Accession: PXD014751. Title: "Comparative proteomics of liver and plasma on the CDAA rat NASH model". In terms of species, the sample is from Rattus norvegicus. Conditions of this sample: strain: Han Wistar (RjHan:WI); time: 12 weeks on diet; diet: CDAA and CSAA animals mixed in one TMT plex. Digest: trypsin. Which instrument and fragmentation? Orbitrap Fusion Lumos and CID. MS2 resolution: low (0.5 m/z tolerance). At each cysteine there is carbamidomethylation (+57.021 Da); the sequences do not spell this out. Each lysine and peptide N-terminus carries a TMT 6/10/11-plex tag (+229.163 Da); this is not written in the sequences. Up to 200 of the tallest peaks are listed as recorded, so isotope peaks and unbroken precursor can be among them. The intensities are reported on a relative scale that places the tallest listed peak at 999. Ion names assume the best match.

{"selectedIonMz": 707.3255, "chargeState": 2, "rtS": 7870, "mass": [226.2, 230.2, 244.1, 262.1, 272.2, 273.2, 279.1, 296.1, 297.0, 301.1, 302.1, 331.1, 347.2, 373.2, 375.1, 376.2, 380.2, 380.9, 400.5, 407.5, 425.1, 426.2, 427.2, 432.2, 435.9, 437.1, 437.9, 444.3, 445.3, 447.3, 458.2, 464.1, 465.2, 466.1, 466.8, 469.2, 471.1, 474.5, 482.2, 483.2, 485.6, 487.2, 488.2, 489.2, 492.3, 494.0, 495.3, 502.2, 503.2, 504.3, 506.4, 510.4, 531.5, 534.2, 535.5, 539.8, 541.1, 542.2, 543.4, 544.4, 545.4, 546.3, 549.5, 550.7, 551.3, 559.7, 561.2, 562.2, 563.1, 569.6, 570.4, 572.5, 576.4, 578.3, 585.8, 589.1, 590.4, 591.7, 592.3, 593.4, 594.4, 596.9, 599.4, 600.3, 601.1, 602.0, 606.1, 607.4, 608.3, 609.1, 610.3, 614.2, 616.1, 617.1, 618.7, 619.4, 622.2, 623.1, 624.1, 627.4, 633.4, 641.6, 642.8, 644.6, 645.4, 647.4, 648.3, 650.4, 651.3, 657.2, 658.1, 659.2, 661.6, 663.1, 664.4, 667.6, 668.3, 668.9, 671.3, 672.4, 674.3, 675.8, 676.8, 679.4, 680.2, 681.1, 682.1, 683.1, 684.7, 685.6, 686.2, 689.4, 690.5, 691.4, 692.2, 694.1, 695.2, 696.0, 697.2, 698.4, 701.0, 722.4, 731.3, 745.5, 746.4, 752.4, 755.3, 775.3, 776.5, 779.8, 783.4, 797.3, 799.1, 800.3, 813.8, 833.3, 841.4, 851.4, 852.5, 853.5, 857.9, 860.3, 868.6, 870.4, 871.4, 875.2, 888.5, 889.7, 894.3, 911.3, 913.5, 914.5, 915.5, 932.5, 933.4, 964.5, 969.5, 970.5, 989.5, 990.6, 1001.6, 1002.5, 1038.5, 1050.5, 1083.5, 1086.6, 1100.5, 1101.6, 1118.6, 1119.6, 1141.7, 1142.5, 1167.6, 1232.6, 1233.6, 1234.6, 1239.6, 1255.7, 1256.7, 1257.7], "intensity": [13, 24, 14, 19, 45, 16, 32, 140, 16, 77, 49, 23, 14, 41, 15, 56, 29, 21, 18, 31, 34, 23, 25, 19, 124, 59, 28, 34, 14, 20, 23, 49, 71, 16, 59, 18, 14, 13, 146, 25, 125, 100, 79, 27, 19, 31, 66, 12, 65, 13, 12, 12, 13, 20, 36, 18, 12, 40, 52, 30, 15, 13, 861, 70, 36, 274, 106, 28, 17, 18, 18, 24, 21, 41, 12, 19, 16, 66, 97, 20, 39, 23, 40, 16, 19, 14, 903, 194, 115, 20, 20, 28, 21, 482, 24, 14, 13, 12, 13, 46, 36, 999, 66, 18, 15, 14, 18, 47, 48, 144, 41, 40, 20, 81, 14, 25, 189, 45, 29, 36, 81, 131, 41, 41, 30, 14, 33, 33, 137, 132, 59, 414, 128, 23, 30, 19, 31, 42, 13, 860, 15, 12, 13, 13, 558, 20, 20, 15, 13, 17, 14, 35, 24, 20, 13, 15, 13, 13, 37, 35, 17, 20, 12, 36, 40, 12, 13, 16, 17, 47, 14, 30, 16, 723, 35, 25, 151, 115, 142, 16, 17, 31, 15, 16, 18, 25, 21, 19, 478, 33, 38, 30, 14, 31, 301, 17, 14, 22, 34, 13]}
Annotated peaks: y2 296.1, y3 425.1, y4 482.2, y5 668.3, y6 797.3, y7 911.3, b1 331.1, b3 503.2, b5 746.4, b6 932.5, b7 989.5, b8 1118.6, b9 1232.6, y2-17 279.1, y4-18 464.1, y4-17 465.2, b4-18 599.4, b6-18 914.5, b8-18 1100.5, parent-18^2 698.4, y4-17+i 466.1, y4+i 483.2, b3+i 504.3, b6+i 933.4, b7+i 990.6, b8+i 1119.6
Best hit: TTANEWGENY
Confidence: very high, 99%
Also possible: none close
Elemental formula: C59[13C]4H89N14[15N]O22 | Error: -3.3 ppm | Cleavages seen: 8 of 9 | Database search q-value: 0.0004 | Organism: Rattus norvegicus | Precursor neutral mass: 1412.636 Da | Specificity: one end was not made by the enzyme | Order not shown by the fragments: T2-A3